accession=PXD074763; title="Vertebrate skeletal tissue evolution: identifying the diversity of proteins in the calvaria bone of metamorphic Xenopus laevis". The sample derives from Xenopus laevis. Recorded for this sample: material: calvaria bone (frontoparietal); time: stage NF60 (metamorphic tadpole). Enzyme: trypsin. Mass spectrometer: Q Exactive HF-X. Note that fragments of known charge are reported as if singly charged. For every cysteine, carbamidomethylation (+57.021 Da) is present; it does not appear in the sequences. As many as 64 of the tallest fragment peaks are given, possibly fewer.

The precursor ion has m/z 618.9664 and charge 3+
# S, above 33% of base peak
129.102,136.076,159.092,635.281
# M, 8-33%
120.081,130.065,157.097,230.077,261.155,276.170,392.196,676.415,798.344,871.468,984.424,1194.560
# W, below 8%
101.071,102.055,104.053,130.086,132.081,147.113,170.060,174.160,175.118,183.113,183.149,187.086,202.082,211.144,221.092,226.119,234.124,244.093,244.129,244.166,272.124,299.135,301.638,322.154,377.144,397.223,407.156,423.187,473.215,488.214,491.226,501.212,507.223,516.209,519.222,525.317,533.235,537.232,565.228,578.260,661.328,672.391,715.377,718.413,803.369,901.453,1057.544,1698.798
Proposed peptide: GVDNFKPIWYGADMNK [99%]
PTMs: none | Formula: C85H123N21O24S | Calculated mass: 1853.8771 Da | Mass error: +0.2 ppm | Matched intensity: 81% | Bonds covered: 12 of 15 | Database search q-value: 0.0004 | Residues whose order the peaks leave open: G1-V2, N4-F5, P7-I8
Annotation:
immonium M 104.053
immonium F 120.081
a2 129.102
y1-NH3 130.086
immonium Y 136.076
y1 147.113
b2 157.097
immonium W 159.092
int(PI-CO) 183.149
int(DN-CO) 202.082
int(PI) 211.144
int(YG) 221.092
int(DN) 230.077
int(GAD) 244.093
a3 244.129
y2 261.155
b3 272.124
int(FK) 276.170
int(DNF) 377.144
y3 392.196
int(PIW) 397.223
int(YGAD) 407.156
y4 507.223
b5-NH3 516.209
int(KPIW) 525.317
b5 533.235
y5 578.260
y6 635.281
b6 661.328
y7 798.344
b8 871.468
y8 984.424
b9 1057.544
y10 1194.560
y14 1698.798